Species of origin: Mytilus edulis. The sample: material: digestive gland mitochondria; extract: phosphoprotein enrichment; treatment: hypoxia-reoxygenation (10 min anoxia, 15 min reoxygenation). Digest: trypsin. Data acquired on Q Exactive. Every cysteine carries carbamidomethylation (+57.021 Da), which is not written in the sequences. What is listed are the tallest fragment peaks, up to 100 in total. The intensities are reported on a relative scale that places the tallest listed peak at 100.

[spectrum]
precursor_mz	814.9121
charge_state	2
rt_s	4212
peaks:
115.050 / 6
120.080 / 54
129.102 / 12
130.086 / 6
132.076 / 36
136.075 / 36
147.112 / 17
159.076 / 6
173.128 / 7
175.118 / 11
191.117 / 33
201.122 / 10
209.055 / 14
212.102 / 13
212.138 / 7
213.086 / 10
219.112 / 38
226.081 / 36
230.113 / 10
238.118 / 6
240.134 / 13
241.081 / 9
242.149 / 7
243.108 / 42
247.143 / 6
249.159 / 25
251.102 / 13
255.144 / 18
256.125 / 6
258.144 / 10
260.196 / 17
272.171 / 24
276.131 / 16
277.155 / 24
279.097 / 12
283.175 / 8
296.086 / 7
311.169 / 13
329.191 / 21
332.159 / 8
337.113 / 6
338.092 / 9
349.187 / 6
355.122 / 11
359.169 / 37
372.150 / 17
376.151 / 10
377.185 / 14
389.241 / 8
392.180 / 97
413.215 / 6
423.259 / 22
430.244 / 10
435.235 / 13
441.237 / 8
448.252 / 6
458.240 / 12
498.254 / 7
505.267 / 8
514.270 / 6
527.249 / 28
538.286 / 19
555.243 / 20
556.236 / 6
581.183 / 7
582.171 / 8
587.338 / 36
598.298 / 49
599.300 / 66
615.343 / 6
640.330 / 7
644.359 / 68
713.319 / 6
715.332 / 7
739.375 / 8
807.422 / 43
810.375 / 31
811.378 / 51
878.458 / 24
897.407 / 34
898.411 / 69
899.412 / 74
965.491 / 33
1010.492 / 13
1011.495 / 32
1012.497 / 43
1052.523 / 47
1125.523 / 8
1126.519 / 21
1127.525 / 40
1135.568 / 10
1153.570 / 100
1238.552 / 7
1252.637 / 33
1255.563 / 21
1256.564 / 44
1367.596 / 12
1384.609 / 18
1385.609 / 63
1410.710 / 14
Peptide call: FAGTVTSSAYGPTLEK - confident, 99%
Monoisotopic mass: 1627.8094 Da; Error: +0.2 ppm; Explained intensity: 33%; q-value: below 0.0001; From protein: PDPR (MEDL_41293, A0A8S3T426); Organism: Mytilus edulis
Peaks accounted for: 120.080 (Imm-F), 129.102 (y1-H2O), 130.086 (y1-NH3), 136.075 (Imm-Y), 147.112 (y1), 191.117 (a2), 212.102 (AGT-H2O internal), 219.112 (b2), 230.113 (AGT internal), 258.144 (y2-H2O), 276.131 (b3), 349.187 (a4), 359.169 (b4-H2O), 377.185 (b4), 389.241 (y3), 458.240 (b5-H2O), 587.338 (y5), 644.359 (y6), 807.422 (y7), 878.458 (y8), 965.491 (y9), 1052.523 (y10), 1135.568 (y11-H2O), 1153.570 (y11), 1252.637 (y12), 1410.710 (y14)
Likely co-fragmented peptide: NQEEDISPDYYPR (2+), giving 175.118 (y1), 243.108 (b2), 272.171 (y2), 372.150 (b3), 435.235 (y3), 598.298 (y4), 713.319 (y5), 810.375 (y6), 897.407 (y7), 1010.492 (y8), 1125.523 (y9)